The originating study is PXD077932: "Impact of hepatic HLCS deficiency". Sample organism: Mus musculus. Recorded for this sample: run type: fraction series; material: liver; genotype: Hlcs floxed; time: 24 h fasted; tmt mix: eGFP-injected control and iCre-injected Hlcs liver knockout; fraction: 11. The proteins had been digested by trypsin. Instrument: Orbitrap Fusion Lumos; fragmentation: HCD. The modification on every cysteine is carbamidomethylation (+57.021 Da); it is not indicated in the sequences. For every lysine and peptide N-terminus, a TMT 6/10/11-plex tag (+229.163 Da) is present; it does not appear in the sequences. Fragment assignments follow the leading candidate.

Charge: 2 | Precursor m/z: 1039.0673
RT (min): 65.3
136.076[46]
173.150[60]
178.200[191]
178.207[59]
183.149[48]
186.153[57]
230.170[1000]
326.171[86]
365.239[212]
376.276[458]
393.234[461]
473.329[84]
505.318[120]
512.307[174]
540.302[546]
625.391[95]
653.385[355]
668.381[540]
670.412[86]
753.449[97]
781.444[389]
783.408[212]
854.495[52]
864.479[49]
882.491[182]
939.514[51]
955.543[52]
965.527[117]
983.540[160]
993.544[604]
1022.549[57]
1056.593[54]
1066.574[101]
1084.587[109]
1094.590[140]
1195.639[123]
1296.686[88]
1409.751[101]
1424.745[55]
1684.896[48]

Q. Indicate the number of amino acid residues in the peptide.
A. Number of residues: 13.

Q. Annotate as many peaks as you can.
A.
intact tag: 230.170
y6: 993.544
b2: 540.302
y3: 668.381
b1: 393.234
y1: 376.276
b4: 781.444
b3: 653.385
y4: 783.408
a1: 365.239
b5: 882.491
a2: 512.307
b6: 983.540
y7: 1094.590
y8: 1195.639
y2: 505.318
b6-H2O: 965.527
b7: 1084.587
b10: 1409.751
b7-H2O: 1066.574
a4: 753.449
a3: 625.391
y9: 1296.686
int. PLD: 326.171
y10: 1424.745
a7: 1056.593
a6: 955.543
a5: 854.495
b5-H2O: 864.479
y12: 1684.896
imm Y: 136.076

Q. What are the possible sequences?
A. YFLQTTTPLDYEK
Reliability: 0.99

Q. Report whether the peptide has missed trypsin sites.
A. Zero.

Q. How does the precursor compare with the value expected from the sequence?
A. The calculated m/z comes out at 1039.0665, for an error of +0.7 ppm.

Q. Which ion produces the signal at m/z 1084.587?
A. The ion b7 gives the peak at m/z 1084.587; it corresponds to the first 7 residues (YFLQTTT), charge 1+.

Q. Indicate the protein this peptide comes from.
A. Protocadherin 1 (Pcdh1, F7BJK1), residues 295 to 307.